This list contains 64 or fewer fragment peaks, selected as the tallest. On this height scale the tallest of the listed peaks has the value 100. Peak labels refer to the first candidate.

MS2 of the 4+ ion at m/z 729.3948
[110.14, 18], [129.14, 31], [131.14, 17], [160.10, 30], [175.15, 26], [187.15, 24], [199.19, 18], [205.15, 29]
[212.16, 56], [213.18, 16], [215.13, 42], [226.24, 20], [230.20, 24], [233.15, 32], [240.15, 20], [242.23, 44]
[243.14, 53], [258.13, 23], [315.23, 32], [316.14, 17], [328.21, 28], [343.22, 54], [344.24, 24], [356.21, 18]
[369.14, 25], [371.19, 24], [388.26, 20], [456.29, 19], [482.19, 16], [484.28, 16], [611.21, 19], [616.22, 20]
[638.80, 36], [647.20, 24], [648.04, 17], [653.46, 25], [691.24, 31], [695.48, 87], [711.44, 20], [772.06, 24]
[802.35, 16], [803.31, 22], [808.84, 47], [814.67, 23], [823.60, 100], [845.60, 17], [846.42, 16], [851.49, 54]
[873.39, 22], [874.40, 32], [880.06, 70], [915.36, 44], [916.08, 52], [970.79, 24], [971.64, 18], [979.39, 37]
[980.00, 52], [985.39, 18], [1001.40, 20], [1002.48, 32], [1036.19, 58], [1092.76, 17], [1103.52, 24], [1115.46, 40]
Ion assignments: imm(H) = 110.14, y1 = 175.15, a2 = 205.15, b2-H2O = 215.13, b2 = 233.15, b3-H2O = 328.21, b4-H2O = 456.29, y17 3+ = 653.46, y18 3+ = 691.24, y11 2+ or b19 3+ = 695.48, y20 3+ = 772.06, y21 3+ or y14-H2O 2+ = 814.67, y14 2+ = 823.60, y15 2+ = 880.06, y16 2+ = 915.36, y17 2+ = 980.00, y18 2+ = 1036.19, y19 2+ = 1092.76
Call: MTLQQEIIQALGAKPHINPEEEIRR, probability 99%
Elemental formula: C126H212N38O39S | Monoisotopic mass: 2913.5495 Da | Share of listed intensity explained: 37% | Cleavages seen: 9 of 24 | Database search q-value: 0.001 | Measured neutral mass: 2913.550 Da

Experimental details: The sample was taken from Salmonella phage SPN3US. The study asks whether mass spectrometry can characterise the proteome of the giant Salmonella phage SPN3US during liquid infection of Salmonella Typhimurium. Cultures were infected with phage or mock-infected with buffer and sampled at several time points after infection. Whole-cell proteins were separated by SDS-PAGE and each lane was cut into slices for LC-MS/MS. Experimental condition: material: cells; medium: M9CA medium with glucose. Digestion protease: trypsin. MS/MS acquired on Orbitrap Fusion Lumos. Expect fragment mass errors of up to 0.5 m/z.